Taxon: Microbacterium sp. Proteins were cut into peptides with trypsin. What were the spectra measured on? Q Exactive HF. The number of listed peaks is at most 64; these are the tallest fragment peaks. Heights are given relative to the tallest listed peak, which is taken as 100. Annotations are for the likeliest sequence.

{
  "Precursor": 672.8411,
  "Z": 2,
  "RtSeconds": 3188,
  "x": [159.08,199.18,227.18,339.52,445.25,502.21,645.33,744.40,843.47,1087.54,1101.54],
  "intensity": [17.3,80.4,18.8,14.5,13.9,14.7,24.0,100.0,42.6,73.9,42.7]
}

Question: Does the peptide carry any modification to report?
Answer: No, nothing to report.

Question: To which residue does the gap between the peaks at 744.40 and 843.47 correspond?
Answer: The peaks are 99.07 apart, matching valine (V) with residue mass 99.07.

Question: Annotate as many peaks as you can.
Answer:
445.25,y4+
645.33,y6+ +AE
744.40,y7+ +V
843.47,y8+ +V
1087.54,y10+ +DE
159.08,b2+ +TG
502.21,b5+ +VDE

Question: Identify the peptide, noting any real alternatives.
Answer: TGVDEVVAEQAAR (near certain)

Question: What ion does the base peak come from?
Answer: At m/z 744.40 the ion is y7+, which denotes the last 7 residues (VAEQAAR), charge 1+.